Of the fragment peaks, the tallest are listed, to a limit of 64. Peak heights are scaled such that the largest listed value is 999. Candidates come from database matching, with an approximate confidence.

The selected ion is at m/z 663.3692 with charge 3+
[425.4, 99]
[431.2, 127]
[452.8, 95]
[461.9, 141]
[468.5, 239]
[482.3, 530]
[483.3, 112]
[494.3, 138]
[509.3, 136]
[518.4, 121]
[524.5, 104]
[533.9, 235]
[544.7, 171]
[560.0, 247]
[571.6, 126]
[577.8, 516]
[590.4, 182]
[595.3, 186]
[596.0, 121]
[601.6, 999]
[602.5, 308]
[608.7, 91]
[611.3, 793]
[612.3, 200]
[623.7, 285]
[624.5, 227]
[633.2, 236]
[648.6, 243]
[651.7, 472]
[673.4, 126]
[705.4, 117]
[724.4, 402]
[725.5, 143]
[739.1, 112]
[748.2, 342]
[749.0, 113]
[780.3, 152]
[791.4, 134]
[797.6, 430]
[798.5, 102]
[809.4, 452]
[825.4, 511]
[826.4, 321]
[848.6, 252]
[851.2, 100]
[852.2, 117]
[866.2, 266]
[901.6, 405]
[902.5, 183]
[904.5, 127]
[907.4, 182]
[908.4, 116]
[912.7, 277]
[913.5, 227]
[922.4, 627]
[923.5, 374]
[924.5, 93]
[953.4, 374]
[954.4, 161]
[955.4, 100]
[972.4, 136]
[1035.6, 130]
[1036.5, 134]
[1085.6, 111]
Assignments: 482.3 y(4), 611.3 y(5) +E, 724.4 y(6) +L, 825.4 y(7) +T, 953.4 y(8) +Q, 533.9 y(9)++ +L, 590.4 y(10)++ +I, 748.2 y(13)++ +ESV, 797.6 y(14)++ +V, 866.2 y(15)++ +H, 577.8 y(15)+++, 901.6 y(16)++ +A, 601.6 y(16)+++, 494.3 b(5), 809.4 b(8) +ESV, 922.4 b(9) +I, 461.9 b(9)++, 1035.6 b(10) +L, 518.4 b(10)++, 851.2 b(16)++, 791.4 b(8)-H2O, 904.5 b(9)-H2O, 483.3 y(4) 13C, 612.3 y(5) 13C, 725.5 y(6) 13C, 826.4 y(7) 13C, 923.5 b(9) 13C, 954.4 y(8) 13C
Top candidate: SVAHVESVILQTLEGHLR 0.99
PTMs: none | Formula: C87H146N26O27 | Precursor mass error: +0.4 ppm | Intensity explained: 60% | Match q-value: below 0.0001 | Measured neutral mass: 1987.086 Da | Residues whose order the peaks leave open: S1-V2, E6-V8, G15-H16, L17-R18

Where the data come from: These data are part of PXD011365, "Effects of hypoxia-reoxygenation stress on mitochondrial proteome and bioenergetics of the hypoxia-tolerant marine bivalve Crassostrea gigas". Taxon: Magallana gigas. Experimental condition: material: gill mitochondria; extract: phosphoprotein-enriched mitochondrial proteins. The digesting enzyme was trypsin. Expect fragment mass errors of up to 0.5 m/z.